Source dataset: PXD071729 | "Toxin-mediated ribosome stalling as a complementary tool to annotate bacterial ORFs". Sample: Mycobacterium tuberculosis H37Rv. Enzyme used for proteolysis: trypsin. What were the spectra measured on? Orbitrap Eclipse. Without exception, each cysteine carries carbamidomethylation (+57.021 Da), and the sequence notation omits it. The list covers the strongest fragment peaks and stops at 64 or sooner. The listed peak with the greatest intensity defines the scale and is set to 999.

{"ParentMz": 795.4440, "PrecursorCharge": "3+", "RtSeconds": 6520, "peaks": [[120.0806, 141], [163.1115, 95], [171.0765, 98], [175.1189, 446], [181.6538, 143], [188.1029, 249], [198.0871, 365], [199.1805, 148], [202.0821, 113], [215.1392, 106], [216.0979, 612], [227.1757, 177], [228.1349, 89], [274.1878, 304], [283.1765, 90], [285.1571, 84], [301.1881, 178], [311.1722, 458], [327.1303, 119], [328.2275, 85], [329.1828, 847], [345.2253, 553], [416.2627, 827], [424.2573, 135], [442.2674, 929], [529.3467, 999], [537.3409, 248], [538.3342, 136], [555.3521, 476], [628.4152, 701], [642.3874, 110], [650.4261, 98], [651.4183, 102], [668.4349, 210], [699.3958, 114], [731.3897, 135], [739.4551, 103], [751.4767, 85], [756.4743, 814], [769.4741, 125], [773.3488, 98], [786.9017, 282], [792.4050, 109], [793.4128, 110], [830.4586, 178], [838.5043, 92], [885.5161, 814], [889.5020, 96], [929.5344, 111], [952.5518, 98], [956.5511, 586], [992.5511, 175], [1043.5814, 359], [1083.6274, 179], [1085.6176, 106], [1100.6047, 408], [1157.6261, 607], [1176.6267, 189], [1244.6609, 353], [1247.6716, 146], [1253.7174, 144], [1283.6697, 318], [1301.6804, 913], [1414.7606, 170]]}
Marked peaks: 175.1189 [y1 +R], 274.1878 [y2 +V], 345.2253 [y3 +A], 416.2627 [y4 +A], 529.3467 [y5 +L], 628.4152 [y6 +V], 756.4743 [y7 +Q], 885.5161 [y8 +E], 956.5511 [y9 +A], 1043.5814 [y10 +S], 1100.6047 [y11 +G], 1157.6261 [y12 +G], 1244.6609 [y13 +S], 1301.6804 [y14 +G], 1414.7606 [y15 +L], 216.0979 [b2 +NT], 329.1828 [b3 +I], 442.2674 [b4 +L], 555.3521 [b5 +I], 668.4349 [b6 +L], 1283.6697 [y14-H2O], 198.0871 [b2-H2O], 311.1722 [b3-H2O], 424.2573 [b4-H2O], 537.3409 [b5-H2O], 650.4261 [b6-H2O], 751.4767 [b7-H2O], 838.5043 [b8-H2O], 952.5518 [b9-H2O], 188.1029 [a2], 301.1881 [a3], 199.1805 [int(IL-CO)], 202.0821 [int(SN)], 215.1392 [int(TI)], 227.1757 [int(IL)], 228.1349 [int(NL)], 285.1571 [int(NLG)]
Putative peptide: NTILILTSNLGSGGSAEQVLAAVR
ID confidence: 99%
Close rivals: none
Modified residues: none
Precursor error: +1.3 ppm
Intensity explained: 81%
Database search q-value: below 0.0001
Source protein: Chaperone protein ClpB (clpB, P9WPD1)
Protein's organism: Mycobacterium tuberculosis
Precursor neutral mass: 2383.310 Da
Residues whose order the peaks leave open: N1-T2, T7-N9